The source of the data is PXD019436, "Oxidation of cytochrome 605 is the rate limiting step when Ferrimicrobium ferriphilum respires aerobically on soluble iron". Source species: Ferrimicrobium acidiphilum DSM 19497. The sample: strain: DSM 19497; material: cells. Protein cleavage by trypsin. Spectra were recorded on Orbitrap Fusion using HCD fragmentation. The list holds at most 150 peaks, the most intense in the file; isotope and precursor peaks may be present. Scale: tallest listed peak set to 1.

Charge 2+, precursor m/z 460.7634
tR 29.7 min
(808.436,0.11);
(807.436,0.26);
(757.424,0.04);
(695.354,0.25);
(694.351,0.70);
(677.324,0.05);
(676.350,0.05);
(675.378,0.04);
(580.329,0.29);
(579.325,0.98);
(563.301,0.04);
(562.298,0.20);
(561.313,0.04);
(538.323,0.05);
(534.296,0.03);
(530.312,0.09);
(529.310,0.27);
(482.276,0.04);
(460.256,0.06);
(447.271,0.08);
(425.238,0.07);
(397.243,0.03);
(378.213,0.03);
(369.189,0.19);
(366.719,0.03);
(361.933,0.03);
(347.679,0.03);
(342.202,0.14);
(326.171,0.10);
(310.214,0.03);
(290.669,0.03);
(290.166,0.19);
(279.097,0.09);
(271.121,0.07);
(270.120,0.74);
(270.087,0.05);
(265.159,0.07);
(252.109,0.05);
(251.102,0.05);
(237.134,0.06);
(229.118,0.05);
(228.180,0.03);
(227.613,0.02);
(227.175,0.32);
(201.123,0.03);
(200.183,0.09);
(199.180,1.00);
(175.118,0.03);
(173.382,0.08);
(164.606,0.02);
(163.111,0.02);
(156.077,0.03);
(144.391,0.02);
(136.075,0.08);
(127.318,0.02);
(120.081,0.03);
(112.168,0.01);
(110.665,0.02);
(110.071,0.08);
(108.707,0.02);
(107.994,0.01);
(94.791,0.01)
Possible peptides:
* ILDPLVHN (very strong)
PTMs: none
Theoretical neutral mass: 919.5127 Da
Mass error: -0.5 ppm
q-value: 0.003
Protein's organism: Ferrimicrobium acidiphilum
Measured neutral mass: 919.512 Da
Cleavage: one end was not made by the enzyme
Order not shown by the fragments: H7-N8
Interpreted peaks: 110.071: imm H, 199.180: a2+, 200.183: a2+ M+1, 201.123: int. LD-CO, 227.175: b2+, 228.180: b2+ M+1, 229.118: int. LD, 237.134: int. VH, 252.109: y2-H2O+, 270.120: y2+, 271.121: y2+ M+1, 290.166: y5++, 290.669: y5++ M+1, 310.214: int. PLV, 326.171: int. LDP, 342.202: b3+, 347.679: y6++, 369.189: y3+, 425.238: int. DPLV, 447.271: int. PLVH, 482.276: y4+, 562.298: y5-NH3+, 563.301: y5-NH3+ M+1, 579.325: y5+, 580.329: y5+ M+1, 677.324: y6-NH3+, 694.351: y6+, 695.354: y6+ M+1, 807.436: y7+, 808.436: y7+ M+1